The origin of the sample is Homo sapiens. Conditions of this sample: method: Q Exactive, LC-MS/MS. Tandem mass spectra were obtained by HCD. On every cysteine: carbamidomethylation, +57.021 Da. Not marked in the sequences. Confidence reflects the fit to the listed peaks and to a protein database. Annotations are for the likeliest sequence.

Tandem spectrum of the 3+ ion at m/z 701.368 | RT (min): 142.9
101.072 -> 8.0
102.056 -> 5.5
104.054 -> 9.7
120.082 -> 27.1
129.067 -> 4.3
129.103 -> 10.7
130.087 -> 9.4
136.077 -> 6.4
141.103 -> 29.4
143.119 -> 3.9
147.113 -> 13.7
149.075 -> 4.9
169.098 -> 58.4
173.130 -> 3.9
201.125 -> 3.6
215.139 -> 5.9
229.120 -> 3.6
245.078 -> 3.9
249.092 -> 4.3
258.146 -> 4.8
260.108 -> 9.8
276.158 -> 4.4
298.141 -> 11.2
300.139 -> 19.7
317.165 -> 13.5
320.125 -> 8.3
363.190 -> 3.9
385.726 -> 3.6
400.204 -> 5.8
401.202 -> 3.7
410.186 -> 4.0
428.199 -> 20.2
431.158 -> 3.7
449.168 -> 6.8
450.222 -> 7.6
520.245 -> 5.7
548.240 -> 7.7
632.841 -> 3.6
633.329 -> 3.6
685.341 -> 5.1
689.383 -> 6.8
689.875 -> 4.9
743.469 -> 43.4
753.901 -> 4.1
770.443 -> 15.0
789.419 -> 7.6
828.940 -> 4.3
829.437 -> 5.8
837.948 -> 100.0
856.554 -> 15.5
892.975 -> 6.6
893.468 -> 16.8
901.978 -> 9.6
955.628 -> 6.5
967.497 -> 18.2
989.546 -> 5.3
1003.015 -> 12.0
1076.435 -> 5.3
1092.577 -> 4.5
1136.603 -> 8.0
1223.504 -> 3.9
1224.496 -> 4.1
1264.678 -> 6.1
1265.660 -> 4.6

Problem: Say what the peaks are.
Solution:
* 147.113 = y1 +K
* 276.158 = y2 +E
* 363.190 = y3 +S
* 450.222 = y4 +S
* 989.546 = y9
* 1136.603 = y10 +F
* 1264.678 = y11 +Q
* 632.841 = y11(2+)
* 689.383 = y12(2+) +I
* 753.901 = y13(2+) +E
* 789.419 = y14(2+) +A
* 837.948 = y15(2+) +P
* 901.978 = y16(2+) +Q
* 967.497 = y17(2+) +M
* 1003.015 = y18(2+) +A
* 169.098 = b2 +PA
* 300.139 = b3 +M
* 428.199 = b4 +Q
* 129.103 = y1-18
* 130.087 = y1-17
* 258.146 = y2-18
* 828.940 = y15-18(2+)
* 829.437 = y15-17(2+)
* 892.975 = y16-18(2+)
* 893.468 = y16-17(2+)
* 410.186 = b4-18
* 141.103 = a2
* 400.204 = a4
* 260.108 = internal MQ
* 298.141 = internal PAE
* 101.072 = imm Q
* 102.056 = imm E
* 104.054 = imm M
* 120.082 = imm F

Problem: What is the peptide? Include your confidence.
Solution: PAMQPAEIQFAQRLASSEK 99%

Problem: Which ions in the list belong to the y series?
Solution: y1, y2, y3, y4, y9, y10, y11, y12, y13, y14, y15, y16, y17 and y18.

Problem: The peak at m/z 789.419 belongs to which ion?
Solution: The m/z 789.419 peak is y14(2+), meaning the last 14 residues (AEIQFAQRLASSEK), charge 2+.

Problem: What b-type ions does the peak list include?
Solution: b2, b3 and b4.

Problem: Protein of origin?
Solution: Ribosomal RNA processing protein 1 homolog B (RRP1B, Q14684), residues 3 to 21.